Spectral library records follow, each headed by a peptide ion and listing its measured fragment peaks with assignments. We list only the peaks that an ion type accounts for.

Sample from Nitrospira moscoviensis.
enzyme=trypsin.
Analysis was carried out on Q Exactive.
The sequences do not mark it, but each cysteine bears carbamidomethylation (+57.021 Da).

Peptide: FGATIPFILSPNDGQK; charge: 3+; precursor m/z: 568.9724
120.081:100 "imm(F)"; 129.103:27 "y1-H2O"; 130.086:11 "y1-NH3"; 147.113:13 "y1"; 173.128:10 "internal-LS-CO";
177.102:5 "a2"; 186.087:5 "internal-GQ"; 199.181:19 "internal-IL-CO"; 201.124:12 "internal-LS"; 205.098:15 "b2";
212.103:17 "internal-PN"; 217.134:25 "internal-PF-CO"; 227.175:9 "internal-IL"; 230.114:6 "internal-GAT"; 245.130:36 "internal-PF";
275.173:5 "y2"; 327.131:10 "internal-PND"; 329.662:12 "y6(2+)"; 332.194:28 "y3"; 358.212:14 "internal-IPF";
359.171:22 "b4-H2O"; 447.217:15 "y4"; 462.272:7 "a5"; 472.258:16 "b5-H2O"; 490.269:11 "b5";
512.211:5 "internal-PNDGQ"; 561.266:11 "y5"; 587.318:6 "b6"; 641.293:6 "y6-NH3"; 658.315:61 "y6";
716.376:21 "b7-H2O"; 734.391:7 "b7"; 745.349:39 "y7"; 858.432:19 "y8"
P(correct): 0.99

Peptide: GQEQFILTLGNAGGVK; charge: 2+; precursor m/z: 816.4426
120.081:100 "imm(F)"; 129.066:31 "internal-AG"; 129.103:86 "y1-H2O"; 130.086:23 "y1-NH3"; 147.113:35 "y1";
169.061:42 "b2-NH3"; 171.113:15 "internal-LG"; 186.088:98 "b2"; 197.129:17 "internal-LT-H2O"; 215.139:11 "internal-LT";
230.113:14 "internal-QE-CO"; 233.164:11 "internal-FI-CO"; 240.099:35 "internal-QE-H2O"; 246.183:13 "y2"; 248.140:11 "internal-QF-CO";
258.107:42 "internal-QE"; 261.159:12 "internal-FI"; 276.135:14 "internal-QF"; 297.121:13 "b3-H2O"; 298.105:24 "b3-NH3";
303.203:12 "y3"; 315.131:31 "b3"; 360.225:33 "y4"; 387.168:19 "internal-EQF-H2O"; 405.178:19 "internal-EQF";
426.165:18 "b4-NH3"; 431.265:25 "y5"; 528.282:11 "y6-NH3"; 545.308:23 "y6"; 590.262:14 "b5";
602.327:80 "y7"; 715.413:47 "y8"; 929.540:77 "y10"; 1042.621:37 "y11"; 1189.689:21 "y12"
P(correct): 0.99

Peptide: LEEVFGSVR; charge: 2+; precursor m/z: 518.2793
72.082:28 "imm(V)"; 84.045:7 "imm(E-H2O)"; 86.097:100 "imm(L/I)"; 102.056:11 "imm(E)"; 112.088:3 "imm(R-NH3)";
120.081:39 "imm(F)"; 158.093:3 "y1-NH3"; 175.120:16 "y1"; 201.124:8 "internal-EV-CO"; 215.140:45 "a2";
219.150:19 "internal-VF-CO"; 229.119:2 "internal-EV"; 241.082:3 "internal-EE-H2O"; 243.134:31 "b2"; 247.145:4 "internal-VF";
257.162:3 "y2-NH3"; 259.092:4 "internal-EE"; 292.130:3 "internal-FGS"; 372.177:8 "b3"; 401.217:2 "y4-NH3";
418.242:15 "y4"; 548.281:2 "y5-NH3"; 565.310:25 "y5"; 664.380:12 "y6"; 775.409:3 "y7-H2O";
793.421:22 "y7"; 922.461:6 "y8"
P(correct): 0.99

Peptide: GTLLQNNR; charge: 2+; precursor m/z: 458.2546
74.061:6 "imm(T)"; 84.045:6 "imm(Q-NH3)"; 86.097:100 "imm(L/I)"; 101.072:6 "imm(Q)"; 112.087:3 "imm(R-NH3)";
131.082:9 "a2"; 141.066:4 "b2-H2O"; 158.093:3 "y1-NH3"; 159.077:6 "b2"; 175.119:11 "y1";
187.144:4 "internal-TL-CO"; 199.181:9 "internal-LL-CO"; 215.140:2 "internal-TL"; 227.176:2 "internal-LL"; 254.150:22 "b3-H2O";
272.134:2 "y2-NH3"; 272.164:4 "b3"; 289.161:2 "y2"; 386.177:3 "y3-NH3"; 403.206:11 "y3";
513.250:4 "y4-H2O"; 514.239:6 "y4-NH3"; 531.264:31 "y4"; 644.348:19 "y5"; 757.433:5 "y6"
P(correct): 0.99